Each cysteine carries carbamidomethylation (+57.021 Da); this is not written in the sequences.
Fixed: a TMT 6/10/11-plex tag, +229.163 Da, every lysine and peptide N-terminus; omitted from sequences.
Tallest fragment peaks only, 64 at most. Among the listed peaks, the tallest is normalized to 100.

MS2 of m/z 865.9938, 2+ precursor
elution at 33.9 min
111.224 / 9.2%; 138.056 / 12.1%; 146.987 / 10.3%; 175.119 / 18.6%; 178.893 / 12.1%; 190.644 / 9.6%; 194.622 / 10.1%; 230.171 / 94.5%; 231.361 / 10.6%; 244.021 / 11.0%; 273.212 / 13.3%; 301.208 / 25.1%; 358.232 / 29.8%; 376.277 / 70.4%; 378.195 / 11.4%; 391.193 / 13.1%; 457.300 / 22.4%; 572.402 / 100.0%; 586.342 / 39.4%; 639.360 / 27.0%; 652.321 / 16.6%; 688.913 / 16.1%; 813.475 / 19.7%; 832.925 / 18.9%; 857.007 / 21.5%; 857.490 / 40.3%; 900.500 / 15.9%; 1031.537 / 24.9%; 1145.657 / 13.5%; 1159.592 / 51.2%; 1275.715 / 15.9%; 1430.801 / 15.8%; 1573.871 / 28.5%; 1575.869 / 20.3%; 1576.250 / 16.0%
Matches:
* AGVELNSMQPVK	0.99
Modifications: only the fixed ones | Monoisotopic mass: 1729.9802 Da | Precursor error: -4.2 ppm | Intensity explained: 68% | Backbone bonds with an ion: 9 of 11 | Measured neutral mass: 1729.973 Da | Residues whose order the peaks leave open: L5-N6, P10-V11
Assignments: cleaved tag = 230.171, a1+ = 273.212, b1+ = 301.208, b2+ = 358.232, y1+ = 376.277, b3+ = 457.300, y3+ = 572.402, b4+ = 586.342, b6+ = 813.475, precursor-H2O++ = 857.007, precursor-NH3++ = 857.490, b7+ = 900.500, b8+ = 1031.537, y8+ = 1145.657, b9+ = 1159.592, y11+ = 1430.801

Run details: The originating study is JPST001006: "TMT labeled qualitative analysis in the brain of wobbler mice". This one is from Mus musculus. The study compares brain proteomes of wobbler mice, a model of amyotrophic lateral sclerosis (ALS), with wild-type littermates. Samples were TMT-labelled, pooled and fractionated at high pH; each run is one fraction of the pooled mixture. Experimental condition: material: brain; tmt mix: wobbler and wild type; fraction: 12. The protease here was trypsin. MS used: Q Exactive.